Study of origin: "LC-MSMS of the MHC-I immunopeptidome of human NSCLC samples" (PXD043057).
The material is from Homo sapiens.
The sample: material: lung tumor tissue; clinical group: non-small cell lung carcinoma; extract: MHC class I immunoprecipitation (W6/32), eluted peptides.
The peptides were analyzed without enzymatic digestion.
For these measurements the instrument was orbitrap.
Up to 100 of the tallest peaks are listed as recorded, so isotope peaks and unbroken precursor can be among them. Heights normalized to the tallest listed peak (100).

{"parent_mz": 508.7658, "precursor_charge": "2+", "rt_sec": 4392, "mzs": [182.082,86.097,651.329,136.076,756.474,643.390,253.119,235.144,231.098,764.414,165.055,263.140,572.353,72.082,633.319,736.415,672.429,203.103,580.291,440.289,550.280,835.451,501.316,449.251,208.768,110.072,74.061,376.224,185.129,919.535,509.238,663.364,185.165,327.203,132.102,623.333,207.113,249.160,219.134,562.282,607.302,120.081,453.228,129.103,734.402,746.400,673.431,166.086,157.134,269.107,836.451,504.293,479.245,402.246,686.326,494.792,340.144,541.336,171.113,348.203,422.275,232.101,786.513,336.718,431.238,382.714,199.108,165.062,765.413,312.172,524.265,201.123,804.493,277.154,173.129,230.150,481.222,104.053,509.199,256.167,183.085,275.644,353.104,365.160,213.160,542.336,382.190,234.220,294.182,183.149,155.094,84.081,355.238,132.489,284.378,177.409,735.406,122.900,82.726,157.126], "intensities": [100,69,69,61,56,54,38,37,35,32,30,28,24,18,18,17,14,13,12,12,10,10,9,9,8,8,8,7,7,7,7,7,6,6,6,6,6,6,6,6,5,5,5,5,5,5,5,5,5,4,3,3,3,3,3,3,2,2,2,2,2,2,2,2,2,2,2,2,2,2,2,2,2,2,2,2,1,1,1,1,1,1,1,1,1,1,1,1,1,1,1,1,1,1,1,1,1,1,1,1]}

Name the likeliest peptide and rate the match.
TPLHMAIAY (confidence 99%)

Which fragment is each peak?
74.061 a(1), 86.097 imm. L/I, 104.053 imm. M, 110.072 imm. H, 136.076 imm. Y, 157.134 AI-CO internal, 171.113 a(2), 182.082 y(1), 183.085 y(1) isotope, 185.129 AI internal, 199.108 b(2), 253.119 y(2), 256.167 AIA internal, 269.107 HM internal, 294.182 b(3)-H2O, 340.144 HMA internal, 348.203 PLH internal, 382.190 LHM internal, 382.714 b(7)++, 431.238 b(4)-H2O, 449.251 b(4), 453.228 LHMA internal, 479.245 PLHM internal, 550.280 PLHMA internal, 562.282 b(5)-H2O, 580.291 b(5), 623.333 a(6), 633.319 b(6)-H2O, 651.329 b(6), 663.364 PLHMAI internal, 736.415 a(7), 746.400 b(7)-H2O, 764.414 b(7), 765.413 b(7) isotope, 835.451 b(8), 836.451 b(8) isotope

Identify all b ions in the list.
b2, b4, b5, b6, b7 and b8.

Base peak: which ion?
The annotation at m/z 182.082 is y(1), which stands for the last residue (Y), charge 1+.

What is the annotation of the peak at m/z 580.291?
Ion b(5) is the peak at m/z 580.291: the first 5 residues (TPLHM), charge 1+.